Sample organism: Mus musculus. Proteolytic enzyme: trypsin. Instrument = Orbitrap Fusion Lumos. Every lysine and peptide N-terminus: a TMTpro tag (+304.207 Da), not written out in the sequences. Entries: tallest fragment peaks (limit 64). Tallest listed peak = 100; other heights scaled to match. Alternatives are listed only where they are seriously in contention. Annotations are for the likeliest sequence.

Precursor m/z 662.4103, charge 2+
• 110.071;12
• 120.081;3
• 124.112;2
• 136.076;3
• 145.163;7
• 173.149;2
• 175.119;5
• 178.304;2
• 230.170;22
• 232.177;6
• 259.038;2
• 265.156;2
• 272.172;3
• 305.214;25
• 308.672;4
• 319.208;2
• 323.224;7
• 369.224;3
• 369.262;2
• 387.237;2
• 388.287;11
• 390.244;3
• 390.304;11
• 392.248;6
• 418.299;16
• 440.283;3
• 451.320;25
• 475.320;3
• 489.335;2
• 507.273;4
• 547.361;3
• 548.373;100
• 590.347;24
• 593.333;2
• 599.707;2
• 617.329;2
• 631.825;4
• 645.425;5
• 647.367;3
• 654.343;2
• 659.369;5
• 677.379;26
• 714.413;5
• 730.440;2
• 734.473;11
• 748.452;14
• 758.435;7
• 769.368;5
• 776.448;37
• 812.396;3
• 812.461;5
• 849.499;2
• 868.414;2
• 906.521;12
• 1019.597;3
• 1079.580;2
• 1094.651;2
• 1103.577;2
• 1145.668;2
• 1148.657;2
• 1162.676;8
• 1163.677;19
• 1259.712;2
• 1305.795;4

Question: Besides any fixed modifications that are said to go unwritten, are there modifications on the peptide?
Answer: Modifications to report: none.

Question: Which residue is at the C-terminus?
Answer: Residue: lysine (K).

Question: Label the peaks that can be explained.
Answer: 451.320 y1 +K | 548.373 y2 +P | 734.473 y4 +SV | 849.499 y5 +D | 906.521 y6 +G | 418.299 b1 +L | 475.320 b2 +G | 590.347 b3 +D | 677.379 b4 +S | 776.448 b5 +V | 659.369 b4-H2O | 758.435 b5-H2O | 390.304 a1 | 748.452 a5 | 305.214 whole tag

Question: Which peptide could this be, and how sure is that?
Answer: LGDSVPK 0.99

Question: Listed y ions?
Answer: y1, y2, y4, y5 and y6.

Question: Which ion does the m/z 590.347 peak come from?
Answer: Ion: b3. m/z: 590.347. Corresponds to the first 3 residues (LGD), charge 1+.